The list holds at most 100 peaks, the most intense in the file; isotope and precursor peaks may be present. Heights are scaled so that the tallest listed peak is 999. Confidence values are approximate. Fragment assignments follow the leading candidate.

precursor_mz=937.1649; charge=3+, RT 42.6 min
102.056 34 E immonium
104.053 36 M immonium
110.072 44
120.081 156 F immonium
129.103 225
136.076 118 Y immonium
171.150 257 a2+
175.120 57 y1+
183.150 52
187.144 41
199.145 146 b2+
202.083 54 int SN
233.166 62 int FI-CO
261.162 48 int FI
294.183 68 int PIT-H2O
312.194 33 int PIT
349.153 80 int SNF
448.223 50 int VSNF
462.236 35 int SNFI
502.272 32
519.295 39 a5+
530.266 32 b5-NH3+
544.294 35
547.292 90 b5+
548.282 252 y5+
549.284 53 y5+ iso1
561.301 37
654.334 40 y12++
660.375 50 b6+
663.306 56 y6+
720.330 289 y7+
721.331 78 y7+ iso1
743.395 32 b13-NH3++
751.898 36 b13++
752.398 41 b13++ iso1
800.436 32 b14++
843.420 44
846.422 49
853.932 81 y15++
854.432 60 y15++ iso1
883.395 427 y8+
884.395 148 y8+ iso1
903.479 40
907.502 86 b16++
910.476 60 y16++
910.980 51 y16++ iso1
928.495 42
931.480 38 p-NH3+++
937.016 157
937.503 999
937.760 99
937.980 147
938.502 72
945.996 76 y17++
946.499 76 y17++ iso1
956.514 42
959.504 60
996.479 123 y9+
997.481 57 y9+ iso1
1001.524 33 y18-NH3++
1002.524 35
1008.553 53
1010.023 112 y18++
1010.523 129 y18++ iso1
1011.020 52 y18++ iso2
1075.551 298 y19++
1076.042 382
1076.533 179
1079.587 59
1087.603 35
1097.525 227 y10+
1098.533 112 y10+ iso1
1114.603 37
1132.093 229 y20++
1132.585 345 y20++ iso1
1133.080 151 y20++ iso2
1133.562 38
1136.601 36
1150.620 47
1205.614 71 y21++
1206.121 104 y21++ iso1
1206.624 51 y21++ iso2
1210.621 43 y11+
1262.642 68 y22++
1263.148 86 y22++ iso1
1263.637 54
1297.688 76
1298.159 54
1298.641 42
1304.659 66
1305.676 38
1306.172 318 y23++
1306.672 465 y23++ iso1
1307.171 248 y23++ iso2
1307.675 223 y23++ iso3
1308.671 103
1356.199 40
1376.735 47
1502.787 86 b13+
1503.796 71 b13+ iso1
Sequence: VVSNFIMQALRNEPITIYGDGSQTR
Probability correct: 0.90
Mods: none | Chemical formula: C122H197N35O39S | Calculated monoisotopic mass: 2808.4229 Da | Precursor mass error: +17.8 ppm | Share of listed intensity explained: 66% | Cleavages seen: 18 of 24 | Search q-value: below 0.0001 | Species: Nitratidesulfovibrio vulgaris | Precursor neutral mass: 2808.473 Da | Order taken from the database: R11-E13, G21-T24

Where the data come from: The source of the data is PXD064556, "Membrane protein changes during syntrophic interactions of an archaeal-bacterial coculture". Species listed for the study: Nitratidesulfovibrio vulgaris str. Hildenborough and Methanococcus maripaludis S2. The sample: material: whole cells; medium: CCMA medium, anaerobic, 37 °C; time: stationary phase. The digesting enzyme was trypsin. The measurements used Orbitrap Exploris 480 as the mass spectrometer and HCD for fragmentation.